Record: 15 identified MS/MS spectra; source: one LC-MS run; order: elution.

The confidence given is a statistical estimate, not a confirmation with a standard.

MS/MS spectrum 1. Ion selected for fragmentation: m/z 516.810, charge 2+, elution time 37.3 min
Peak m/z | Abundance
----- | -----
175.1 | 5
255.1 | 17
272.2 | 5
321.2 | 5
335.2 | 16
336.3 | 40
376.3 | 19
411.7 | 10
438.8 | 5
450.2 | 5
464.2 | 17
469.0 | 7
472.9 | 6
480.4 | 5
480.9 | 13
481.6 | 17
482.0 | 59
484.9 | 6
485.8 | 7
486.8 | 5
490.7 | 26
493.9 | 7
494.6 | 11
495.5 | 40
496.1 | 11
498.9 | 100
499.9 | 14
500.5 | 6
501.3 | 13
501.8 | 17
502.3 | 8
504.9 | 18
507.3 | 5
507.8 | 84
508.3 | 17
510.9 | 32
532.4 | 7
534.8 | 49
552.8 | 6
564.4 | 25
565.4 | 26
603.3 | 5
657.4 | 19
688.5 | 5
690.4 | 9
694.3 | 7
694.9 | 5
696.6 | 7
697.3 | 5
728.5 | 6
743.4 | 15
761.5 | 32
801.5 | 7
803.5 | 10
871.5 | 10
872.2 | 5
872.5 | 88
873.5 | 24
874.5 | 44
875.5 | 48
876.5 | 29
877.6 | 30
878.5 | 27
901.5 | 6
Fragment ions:
175.1  y1
272.2  y2
501.3  y5
657.4  y7
376.3  b1
532.4  b3
603.3  b4
690.4  b5
761.5  b6
255.1  y2-17
743.4  b6-18
507.8  p-18(2+)
Sequence: [TMTpro]-AGVASAPR (confidence 98%)
Matched intensity: 19%
Bond coverage: 6 of 7
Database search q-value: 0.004
Residues the ladder does not order: G2-V3

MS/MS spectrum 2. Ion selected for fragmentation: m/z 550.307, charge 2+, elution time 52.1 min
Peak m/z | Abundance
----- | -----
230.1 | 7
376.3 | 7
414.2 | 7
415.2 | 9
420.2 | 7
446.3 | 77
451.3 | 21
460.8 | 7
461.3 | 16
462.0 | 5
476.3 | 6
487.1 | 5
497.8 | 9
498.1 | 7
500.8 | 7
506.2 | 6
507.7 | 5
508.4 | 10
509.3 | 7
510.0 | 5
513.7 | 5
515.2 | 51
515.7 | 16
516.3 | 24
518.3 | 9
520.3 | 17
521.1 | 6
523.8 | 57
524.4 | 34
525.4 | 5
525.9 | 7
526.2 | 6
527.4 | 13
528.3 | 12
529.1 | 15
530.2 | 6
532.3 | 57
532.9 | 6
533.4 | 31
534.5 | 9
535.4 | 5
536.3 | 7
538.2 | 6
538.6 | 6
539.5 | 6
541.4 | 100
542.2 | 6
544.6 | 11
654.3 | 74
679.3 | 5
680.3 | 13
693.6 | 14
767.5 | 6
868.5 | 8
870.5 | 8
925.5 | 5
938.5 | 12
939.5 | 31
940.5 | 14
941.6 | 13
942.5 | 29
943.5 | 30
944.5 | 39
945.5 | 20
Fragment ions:
446.3  y4
376.3  b1
539.5  b2
654.3  b3
767.5  b4
868.5  b5
925.5  b6
541.4  p-18(2+)
Sequence: [TMTpro]-AYDLTGR (confidence 95%)
Matched intensity: 26%
Bond coverage: 6 of 6
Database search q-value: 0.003
Residues the ladder does not order: none

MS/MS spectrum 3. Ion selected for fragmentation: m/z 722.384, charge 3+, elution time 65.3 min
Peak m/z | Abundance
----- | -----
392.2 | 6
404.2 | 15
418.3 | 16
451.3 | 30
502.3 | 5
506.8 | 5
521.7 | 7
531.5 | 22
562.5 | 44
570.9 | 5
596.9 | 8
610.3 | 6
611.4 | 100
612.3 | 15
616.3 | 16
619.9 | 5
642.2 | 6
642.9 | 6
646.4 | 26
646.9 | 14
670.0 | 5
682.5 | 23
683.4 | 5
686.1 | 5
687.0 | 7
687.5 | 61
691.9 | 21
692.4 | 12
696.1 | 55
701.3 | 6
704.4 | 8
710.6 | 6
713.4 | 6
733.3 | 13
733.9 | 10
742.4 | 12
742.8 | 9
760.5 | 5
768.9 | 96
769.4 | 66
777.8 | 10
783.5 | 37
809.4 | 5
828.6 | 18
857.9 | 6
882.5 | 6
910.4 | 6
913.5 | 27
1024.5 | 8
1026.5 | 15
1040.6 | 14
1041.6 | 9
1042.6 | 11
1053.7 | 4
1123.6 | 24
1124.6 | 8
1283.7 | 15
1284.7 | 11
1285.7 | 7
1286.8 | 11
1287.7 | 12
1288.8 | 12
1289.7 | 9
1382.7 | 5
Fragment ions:
451.3  y1
611.4  y2
682.5  y3
783.5  y4
392.2  y4(2+)
882.5  y5
1042.6  y6
521.7  y6(2+)
760.5  y10(2+)
646.4  b3
809.4  b4
910.4  b5
1024.5  b6
1123.6  b7
562.5  b7(2+)
1283.7  b8
1382.7  b9
691.9  b9(2+)
742.4  b10(2+)
777.8  b11(2+)
857.9  b12(2+)
670.0  y9-18(2+)
768.9  b11-18(2+)
612.3  y2 13C
683.4  y3 13C
1284.7  b8 13C
Sequence: [TMTpro]-NINYTNVC[Carbamidomethyl]VTAC[Carbamidomethyl]K[TMTpro] (confidence 99%)
Matched intensity: 50%
Bond coverage: 10 of 12
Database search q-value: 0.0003
Residues the ladder does not order: N1-N3

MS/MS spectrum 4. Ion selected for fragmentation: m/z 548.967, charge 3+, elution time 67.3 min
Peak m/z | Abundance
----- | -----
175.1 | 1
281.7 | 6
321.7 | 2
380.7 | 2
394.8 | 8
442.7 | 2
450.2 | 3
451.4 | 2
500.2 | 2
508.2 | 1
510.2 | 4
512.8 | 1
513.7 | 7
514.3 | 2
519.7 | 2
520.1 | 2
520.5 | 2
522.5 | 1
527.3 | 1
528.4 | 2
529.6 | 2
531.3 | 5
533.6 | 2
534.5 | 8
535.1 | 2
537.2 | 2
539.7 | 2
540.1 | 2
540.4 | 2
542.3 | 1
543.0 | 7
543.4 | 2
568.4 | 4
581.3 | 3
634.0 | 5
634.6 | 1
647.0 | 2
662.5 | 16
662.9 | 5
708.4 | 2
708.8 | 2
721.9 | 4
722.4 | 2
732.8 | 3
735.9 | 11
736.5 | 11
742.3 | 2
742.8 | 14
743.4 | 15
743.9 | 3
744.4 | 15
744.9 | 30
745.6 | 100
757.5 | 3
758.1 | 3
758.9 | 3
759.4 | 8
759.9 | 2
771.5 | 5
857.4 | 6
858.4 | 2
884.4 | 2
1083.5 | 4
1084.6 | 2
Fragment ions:
510.2  y4
581.3  y5
744.4  y6
857.4  y7
1083.5  y9
281.7  b2(2+)
394.8  b4(2+)
568.4  b7(2+)
634.0  b8(2+)
662.5  b9(2+)
735.9  b10(2+)
771.5  b4-17
534.5  a2
858.4  y7 13C
1084.6  y9 13C
Sequence: [TMTpro]-TRPEIYAMGFR (confidence 99%)
Matched intensity: 26%
Bond coverage: 8 of 10
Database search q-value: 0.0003
Residues the ladder does not order: T1-R2, P3-E4

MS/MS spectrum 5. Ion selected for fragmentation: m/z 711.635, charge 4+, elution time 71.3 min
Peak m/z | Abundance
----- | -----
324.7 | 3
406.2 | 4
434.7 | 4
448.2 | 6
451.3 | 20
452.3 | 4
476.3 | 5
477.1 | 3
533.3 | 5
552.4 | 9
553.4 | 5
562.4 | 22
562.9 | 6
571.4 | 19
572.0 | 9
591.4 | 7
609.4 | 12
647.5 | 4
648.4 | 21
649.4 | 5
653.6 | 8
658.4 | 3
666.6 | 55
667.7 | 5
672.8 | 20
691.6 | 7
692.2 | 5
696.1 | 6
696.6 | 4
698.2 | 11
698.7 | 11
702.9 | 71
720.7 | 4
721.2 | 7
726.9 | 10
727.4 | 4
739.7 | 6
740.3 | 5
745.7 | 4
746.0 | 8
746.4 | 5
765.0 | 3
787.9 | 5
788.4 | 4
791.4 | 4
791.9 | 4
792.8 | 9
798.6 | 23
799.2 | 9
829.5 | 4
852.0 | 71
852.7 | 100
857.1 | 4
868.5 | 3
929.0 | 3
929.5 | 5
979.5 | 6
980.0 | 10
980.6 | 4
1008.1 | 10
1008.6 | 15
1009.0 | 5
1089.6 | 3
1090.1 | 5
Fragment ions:
451.3  y1
552.4  y2
609.4  y3
829.5  y5
571.4  y9(2+)
765.0  y13(2+)
726.9  y19(3+)
852.0  b13(2+)
929.0  b15(2+)
979.5  b16(2+)
1008.1  b17(2+)
868.5  y6-18
648.4  b3-18 or y4-18
666.6  y4 or b3
452.3  y1 13C
Sequence: [TMTpro]-VYVDAVINHTSAQPGTGYGGTK[TMTpro] (confidence 99%)
Matched intensity: 34%
Bond coverage: 9 of 21
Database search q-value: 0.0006
Residues the ladder does not order: V1-V3, D4-H9, T10-Q13, P14-G15, Y18-G19

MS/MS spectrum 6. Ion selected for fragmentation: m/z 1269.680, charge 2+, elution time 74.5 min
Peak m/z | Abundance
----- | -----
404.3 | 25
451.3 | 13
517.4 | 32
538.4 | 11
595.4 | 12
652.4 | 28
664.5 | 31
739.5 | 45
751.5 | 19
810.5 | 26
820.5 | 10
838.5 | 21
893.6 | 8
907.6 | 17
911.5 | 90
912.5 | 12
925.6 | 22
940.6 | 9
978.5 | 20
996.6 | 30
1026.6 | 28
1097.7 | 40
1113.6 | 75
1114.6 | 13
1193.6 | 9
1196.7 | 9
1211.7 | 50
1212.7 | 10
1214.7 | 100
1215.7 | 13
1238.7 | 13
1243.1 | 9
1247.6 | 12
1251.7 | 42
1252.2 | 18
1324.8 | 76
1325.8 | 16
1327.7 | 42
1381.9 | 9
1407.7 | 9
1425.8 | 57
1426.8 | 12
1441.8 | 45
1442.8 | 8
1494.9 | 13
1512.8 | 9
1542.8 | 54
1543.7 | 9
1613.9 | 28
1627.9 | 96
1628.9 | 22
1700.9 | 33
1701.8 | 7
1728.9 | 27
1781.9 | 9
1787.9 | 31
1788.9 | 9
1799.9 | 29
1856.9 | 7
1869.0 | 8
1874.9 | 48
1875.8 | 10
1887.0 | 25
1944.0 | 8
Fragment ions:
451.3  y1
538.4  y2
595.4  y3
652.4  y4
739.5  y5
810.5  y6
911.5  y7
1026.6  y8
1113.6  y9
1214.7  y10
1327.7  y11
1441.8  y12
1542.8  y13
1613.9  y14
1700.9  y15
1787.9  y16
1874.9  y17
404.3  b1
517.4  b2
664.5  b3
751.5  b4
838.5  b5
925.6  b6
996.6  b7
1097.7  b8
1211.7  b9
1324.8  b10
1425.8  b11
1512.8  b12
1627.9  b13
1728.9  b14
1799.9  b15
1887.0  b16
1944.0  b17
893.6  y7-18
1196.7  y10-18
1856.9  y17-18
820.5  b5-18
907.6  b6-18
978.5  b7-18
1193.6  b9-18
1407.7  b11-18
1494.9  b12-18
1781.9  b15-18
1869.0  b16-18
912.5  y7 13C
1114.6  y9 13C
1212.7  b9 13C
1215.7  y10 13C
1325.8  b10 13C
1426.8  b11 13C
1442.8  y12 13C
1543.7  y13 13C
1628.9  b13 13C
1701.8  y15 13C
1788.9  y16 13C
1875.8  y17 13C
Sequence: [TMTpro]-VIFSSSATNLTSDTASGGSK[TMTpro] (confidence 99%)
Matched intensity: 93%
Bond coverage: 19 of 19
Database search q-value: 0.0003
Residues the ladder does not order: none

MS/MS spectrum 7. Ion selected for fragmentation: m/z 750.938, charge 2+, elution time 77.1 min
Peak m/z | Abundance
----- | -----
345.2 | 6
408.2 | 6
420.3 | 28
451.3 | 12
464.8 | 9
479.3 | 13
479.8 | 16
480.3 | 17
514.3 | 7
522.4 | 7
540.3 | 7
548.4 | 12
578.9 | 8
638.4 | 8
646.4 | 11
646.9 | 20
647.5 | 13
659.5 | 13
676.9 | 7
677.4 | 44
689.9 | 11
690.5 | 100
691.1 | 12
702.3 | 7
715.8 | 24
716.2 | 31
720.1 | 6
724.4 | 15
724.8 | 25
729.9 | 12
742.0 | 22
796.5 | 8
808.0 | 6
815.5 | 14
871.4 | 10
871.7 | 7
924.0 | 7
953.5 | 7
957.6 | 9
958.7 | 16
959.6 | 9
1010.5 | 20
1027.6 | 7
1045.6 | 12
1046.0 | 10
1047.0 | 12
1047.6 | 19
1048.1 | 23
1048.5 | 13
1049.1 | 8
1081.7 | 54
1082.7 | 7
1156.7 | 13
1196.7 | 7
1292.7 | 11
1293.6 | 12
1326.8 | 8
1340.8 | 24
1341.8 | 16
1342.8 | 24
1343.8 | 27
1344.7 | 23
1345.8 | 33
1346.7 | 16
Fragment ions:
345.2  y3
953.5  y9
1010.5  y10
1081.7  y11
420.3  b1
548.4  b3
702.3  b5
815.5  b6
1027.6  b8
1156.7  b9
1326.8  b11
742.0  p-18(2+)
1082.7  y11 13C
Sequence: [TMTpro]-DAGPGLLVEAVR (confidence 90%)
Matched intensity: 20%
Bond coverage: 8 of 11
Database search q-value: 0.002
Residues the ladder does not order: P4-G5, L7-V8, A10-V11

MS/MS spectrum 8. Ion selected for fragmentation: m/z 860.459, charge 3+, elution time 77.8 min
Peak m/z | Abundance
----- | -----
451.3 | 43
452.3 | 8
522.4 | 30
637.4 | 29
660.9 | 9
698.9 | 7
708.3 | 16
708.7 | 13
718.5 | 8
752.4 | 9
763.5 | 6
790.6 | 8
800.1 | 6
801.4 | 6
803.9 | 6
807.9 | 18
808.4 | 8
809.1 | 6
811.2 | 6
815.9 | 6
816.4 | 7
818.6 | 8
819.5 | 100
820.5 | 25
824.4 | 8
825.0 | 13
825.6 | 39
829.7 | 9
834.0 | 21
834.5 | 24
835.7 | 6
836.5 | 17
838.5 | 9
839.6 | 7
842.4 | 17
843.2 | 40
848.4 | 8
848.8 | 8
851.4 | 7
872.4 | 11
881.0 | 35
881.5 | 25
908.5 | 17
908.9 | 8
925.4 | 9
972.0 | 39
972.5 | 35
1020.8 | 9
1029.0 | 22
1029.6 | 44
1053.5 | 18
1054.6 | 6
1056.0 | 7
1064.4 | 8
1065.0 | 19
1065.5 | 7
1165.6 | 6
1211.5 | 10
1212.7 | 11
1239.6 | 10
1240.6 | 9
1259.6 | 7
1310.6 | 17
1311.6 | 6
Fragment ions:
451.3  y1
522.4  y2
637.4  y3
836.5  y5
1165.6  y8
881.0  y13(2+)
718.5  b4
819.5  b5
815.9  b12(2+)
972.0  b15(2+)
1029.6  b16(2+)
1065.0  b17(2+)
818.6  y5-18
801.4  b5-18
698.9  b10-18(2+)
1020.8  b16-18(2+)
1056.0  b17-18(2+)
708.3  y4 or b10(2+)
452.3  y1 13C
820.5  b5 13C
Sequence: [TMTpro]-DANLTPPQSWSELQADAK[TMTpro] (confidence 90%)
Matched intensity: 46%
Bond coverage: 8 of 17
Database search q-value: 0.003
Residues the ladder does not order: D1-L4, P6-W10, S11-E12, Q14-A15

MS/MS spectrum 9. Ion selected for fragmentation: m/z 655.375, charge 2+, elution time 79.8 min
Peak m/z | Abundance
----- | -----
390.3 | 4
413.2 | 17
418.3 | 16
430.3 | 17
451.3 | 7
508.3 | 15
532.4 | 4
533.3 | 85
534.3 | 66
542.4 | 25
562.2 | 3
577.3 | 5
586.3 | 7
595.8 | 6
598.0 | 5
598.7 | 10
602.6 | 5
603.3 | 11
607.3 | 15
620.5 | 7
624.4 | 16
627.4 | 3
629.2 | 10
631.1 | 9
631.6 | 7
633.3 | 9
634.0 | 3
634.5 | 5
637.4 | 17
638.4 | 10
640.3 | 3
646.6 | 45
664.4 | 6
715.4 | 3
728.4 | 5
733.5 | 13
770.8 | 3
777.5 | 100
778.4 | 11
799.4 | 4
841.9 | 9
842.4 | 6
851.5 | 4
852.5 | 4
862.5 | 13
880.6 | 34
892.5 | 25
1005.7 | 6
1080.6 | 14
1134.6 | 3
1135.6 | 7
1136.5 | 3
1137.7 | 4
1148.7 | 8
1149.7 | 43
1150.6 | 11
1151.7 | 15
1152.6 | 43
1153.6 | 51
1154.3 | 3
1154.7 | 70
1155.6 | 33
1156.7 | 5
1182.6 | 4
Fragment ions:
430.3  y4
577.3  y5
664.4  y6
777.5  y7
892.5  y8
418.3  b1
533.3  b2
733.5  b4
880.6  b5
1135.6  b8
413.2  y4-17
715.4  b4-18
862.5  b5-18
390.3  a1
852.5  a5
646.6  p-18(2+)
778.4  y7 13C
1136.5  b8 13C
Sequence: [TMTpro]-LDLSFPGTR (confidence 99%)
Matched intensity: 40%
Bond coverage: 6 of 8
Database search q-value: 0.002
Residues the ladder does not order: P6-T8

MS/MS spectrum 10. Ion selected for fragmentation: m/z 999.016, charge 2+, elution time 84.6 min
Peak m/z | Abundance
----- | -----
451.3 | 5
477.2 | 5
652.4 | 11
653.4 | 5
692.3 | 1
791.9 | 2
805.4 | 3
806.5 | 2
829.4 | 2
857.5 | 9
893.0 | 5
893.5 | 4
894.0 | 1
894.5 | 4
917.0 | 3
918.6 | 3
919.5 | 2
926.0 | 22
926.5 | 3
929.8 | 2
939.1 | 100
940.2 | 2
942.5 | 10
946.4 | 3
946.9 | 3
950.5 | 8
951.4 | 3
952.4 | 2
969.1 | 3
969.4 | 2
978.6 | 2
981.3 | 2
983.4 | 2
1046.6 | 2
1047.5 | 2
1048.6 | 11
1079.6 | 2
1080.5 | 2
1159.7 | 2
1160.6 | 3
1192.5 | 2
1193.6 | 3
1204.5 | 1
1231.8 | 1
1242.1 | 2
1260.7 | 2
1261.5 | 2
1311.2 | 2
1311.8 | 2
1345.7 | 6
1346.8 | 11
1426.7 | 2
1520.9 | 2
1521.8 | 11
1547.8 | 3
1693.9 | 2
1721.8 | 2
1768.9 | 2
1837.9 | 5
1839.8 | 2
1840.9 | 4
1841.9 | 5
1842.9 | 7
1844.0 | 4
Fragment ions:
652.4  y5
1079.6  y9
1520.9  y14
477.2  b2
805.4  b6
918.6  b7
1046.6  b8
1159.7  b9
1345.7  b11
1693.9  b14
806.5  b6 13C
919.5  b7 13C
1047.5  b8 13C
1080.5  y9 13C
Sequence: [TMTpro]-GDGSALLQLADAYNER (confidence 90%)
Matched intensity: 13%
Bond coverage: 7 of 15
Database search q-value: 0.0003
Residues the ladder does not order: G1-D2, G3-L6, A10-D11, A12-N14, E15-R16

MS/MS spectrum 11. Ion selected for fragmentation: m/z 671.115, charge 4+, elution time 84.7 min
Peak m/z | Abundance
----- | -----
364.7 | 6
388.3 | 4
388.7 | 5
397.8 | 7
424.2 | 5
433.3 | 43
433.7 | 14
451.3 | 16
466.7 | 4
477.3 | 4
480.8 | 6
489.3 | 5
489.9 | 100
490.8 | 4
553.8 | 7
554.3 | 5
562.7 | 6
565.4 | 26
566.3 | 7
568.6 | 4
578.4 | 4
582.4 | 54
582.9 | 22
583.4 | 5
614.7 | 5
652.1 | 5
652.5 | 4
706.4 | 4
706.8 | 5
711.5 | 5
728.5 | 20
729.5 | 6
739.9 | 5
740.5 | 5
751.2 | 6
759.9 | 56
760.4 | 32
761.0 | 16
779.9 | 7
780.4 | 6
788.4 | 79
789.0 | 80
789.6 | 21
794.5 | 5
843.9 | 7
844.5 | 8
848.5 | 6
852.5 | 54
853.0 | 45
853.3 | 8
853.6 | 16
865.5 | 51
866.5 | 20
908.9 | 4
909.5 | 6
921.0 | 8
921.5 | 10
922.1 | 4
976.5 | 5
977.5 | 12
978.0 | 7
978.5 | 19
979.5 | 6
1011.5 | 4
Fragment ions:
451.3  y1
565.4  y2
728.5  y3
759.9  y10(2+)
788.4  y11(2+)
852.5  y12(2+)
477.3  b2
578.4  b3
794.5  b5
865.5  b6
978.5  b7
489.9  b7(2+)
582.4  b9(2+)
739.9  b12(2+)
921.0  b15(2+)
977.5  b16(2+)
433.3  y1-18 or b6(2+)
566.3  y2 13C
729.5  y3 13C
866.5  b6 13C
979.5  b7 13C
Sequence: [TMTpro]-TATTDAIQGPFAAQYLYNK[TMTpro] (confidence 99%)
Matched intensity: 58%
Bond coverage: 12 of 18
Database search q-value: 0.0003
Residues the ladder does not order: T1-A2, T4-D5, P10-A12, A13-Y15

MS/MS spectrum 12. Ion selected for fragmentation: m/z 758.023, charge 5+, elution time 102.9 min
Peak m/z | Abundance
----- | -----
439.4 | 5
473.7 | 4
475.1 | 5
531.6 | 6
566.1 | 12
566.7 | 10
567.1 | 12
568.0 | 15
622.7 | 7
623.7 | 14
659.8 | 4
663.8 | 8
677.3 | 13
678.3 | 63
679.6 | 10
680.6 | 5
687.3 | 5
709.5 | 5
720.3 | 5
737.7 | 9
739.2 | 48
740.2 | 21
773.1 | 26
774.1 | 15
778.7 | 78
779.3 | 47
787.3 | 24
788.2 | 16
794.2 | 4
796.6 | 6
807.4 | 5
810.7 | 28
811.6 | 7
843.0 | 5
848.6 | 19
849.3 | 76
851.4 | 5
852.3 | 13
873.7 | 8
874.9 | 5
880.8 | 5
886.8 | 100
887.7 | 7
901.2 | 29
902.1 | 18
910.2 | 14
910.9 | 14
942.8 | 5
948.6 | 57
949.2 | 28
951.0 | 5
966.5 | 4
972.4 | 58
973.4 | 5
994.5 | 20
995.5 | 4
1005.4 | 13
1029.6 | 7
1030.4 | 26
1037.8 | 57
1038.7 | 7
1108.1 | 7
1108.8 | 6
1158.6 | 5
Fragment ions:
737.7  y14(2+)
901.2  y17(2+)
994.5  y19(2+)
1029.6  y20(2+)
739.2  y22(3+)
848.6  y25(3+)
910.2  y27(3+)
948.6  y28(3+)
677.3  b4
873.7  b6
874.9  b6 13C
Sequence: [TMTpro]-ITSAPVADALDLTGVASVVDIGGGQGHLVHTLLER (confidence 90%)
Matched intensity: 19%
Bond coverage: 10 of 34
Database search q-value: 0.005
Residues the ladder does not order: I1-A4, P5-V6, A9-L10, D11-T13, G14-V15, S17-V18, V19-I21, G22-R35

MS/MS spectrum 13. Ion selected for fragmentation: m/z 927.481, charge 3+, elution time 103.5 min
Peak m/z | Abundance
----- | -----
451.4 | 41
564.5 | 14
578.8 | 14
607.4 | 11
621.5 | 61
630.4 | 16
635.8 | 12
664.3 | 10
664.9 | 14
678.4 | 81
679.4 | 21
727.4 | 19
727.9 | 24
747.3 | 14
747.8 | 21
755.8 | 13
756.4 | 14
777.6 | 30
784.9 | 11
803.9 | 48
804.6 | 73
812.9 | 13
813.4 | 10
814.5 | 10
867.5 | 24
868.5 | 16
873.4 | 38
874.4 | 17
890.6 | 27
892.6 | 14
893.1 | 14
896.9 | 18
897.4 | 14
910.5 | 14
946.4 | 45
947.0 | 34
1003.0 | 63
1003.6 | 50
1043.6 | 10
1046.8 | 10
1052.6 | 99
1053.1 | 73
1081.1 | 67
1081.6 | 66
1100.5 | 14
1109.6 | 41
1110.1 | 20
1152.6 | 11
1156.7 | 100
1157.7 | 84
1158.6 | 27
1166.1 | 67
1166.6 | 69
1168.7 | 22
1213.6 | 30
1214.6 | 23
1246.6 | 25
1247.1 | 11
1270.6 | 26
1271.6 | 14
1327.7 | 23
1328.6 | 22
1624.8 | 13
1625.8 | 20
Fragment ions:
630.4  y6
873.4  y8
1156.7  y11
578.8  y11(2+)
727.4  y14(2+)
755.8  y15(2+)
784.9  y16(2+)
1100.5  b7
1213.6  b8
1270.6  b9
1327.7  b10
1624.8  b13
812.9  b13(2+)
1246.6  b22(2+)
803.9  b13-18(2+)
635.8  y12(2+) or b9(2+)
874.4  y8 13C
1157.7  y11 13C
1214.6  b8 13C
1271.6  b9 13C
1328.6  b10 13C
Sequence: [TMTpro]-YDGLSEMIGGPSLPSVGWALGVDR (confidence 90%)
Matched intensity: 29%
Bond coverage: 8 of 23
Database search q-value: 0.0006
Residues the ladder does not order: Y1-M7, P11-L13, P14-V16, G17-W18, A19-V22, D23-R24

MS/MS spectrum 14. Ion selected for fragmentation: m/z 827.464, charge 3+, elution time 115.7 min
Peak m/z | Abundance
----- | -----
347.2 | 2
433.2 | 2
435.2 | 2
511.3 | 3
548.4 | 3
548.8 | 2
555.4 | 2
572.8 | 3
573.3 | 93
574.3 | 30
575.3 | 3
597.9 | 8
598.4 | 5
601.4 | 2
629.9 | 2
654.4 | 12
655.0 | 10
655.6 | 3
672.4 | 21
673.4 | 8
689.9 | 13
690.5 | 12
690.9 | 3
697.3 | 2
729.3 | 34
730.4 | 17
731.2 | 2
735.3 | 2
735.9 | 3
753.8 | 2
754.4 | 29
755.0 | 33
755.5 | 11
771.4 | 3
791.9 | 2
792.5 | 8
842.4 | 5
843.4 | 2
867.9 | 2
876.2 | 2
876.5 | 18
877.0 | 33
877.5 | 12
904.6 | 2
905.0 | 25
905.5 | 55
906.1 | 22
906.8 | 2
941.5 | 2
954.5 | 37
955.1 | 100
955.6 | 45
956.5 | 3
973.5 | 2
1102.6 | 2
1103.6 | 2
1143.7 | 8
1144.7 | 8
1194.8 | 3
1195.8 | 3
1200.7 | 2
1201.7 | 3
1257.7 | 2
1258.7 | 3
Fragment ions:
573.3  y5
672.4  y6
729.3  y7
842.4  y8
973.5  y9
1102.6  y10
1194.8  b9
689.9  b11(2+)
754.4  b12(2+)
877.0  b14(2+)
905.5  b15(2+)
955.1  b16(2+)
654.4  b10(2+) or y6-18
574.3  y5 13C
673.4  y6 13C
730.4  y7 13C
843.4  y8 13C
1103.6  y10 13C
Sequence: [TMTpro]-IAEPLPVAVIAEMLGVPEGDR (confidence 90%)
Matched intensity: 58%
Bond coverage: 7 of 20
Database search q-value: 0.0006
Residues the ladder does not order: I1-V9, I10-A11, P17-R21

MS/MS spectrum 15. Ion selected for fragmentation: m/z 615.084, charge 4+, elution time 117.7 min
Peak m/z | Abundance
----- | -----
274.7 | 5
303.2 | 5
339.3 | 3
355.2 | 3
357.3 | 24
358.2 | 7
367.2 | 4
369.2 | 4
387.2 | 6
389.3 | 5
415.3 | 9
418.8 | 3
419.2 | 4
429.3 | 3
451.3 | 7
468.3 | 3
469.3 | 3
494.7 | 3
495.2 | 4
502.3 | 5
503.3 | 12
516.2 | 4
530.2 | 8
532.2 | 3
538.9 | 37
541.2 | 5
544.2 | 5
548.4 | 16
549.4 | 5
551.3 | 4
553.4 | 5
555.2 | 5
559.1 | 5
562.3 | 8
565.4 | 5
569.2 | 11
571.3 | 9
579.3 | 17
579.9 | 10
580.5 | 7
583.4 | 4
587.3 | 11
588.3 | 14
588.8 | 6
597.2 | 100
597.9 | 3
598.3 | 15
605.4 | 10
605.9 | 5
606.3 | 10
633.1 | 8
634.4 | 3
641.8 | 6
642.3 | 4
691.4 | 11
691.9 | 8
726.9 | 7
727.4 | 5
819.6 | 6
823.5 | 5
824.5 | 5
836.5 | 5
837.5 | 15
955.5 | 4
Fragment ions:
451.3  y1
548.4  y2
605.4  y3
641.8  y9(2+)
691.4  y10(2+)
634.4  b3
503.3  b6(2+)
538.9  b7(2+)
587.3  y3-18
579.3  b8-18(2+)
606.3  a3
588.3  b8(2+) or y3-17
549.4  y2 13C
Sequence: [TMTpro]-SLEENQAVSFDVTQGPK[TMTpro] (confidence 99%)
Matched intensity: 28%
Bond coverage: 7 of 16
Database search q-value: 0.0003
Residues the ladder does not order: S1-E3, E4-Q6, S9-Q14

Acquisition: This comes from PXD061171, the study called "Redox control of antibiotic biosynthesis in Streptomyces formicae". Source organism: Streptomyces formicae. Recorded for this sample: material: whole-cell biomass; medium: SFM agar; time: 5 days growth. Proteolytic enzyme: trypsin. Acquired on Orbitrap Eclipse with CID. Expect fragment mass errors of up to 0.5 m/z.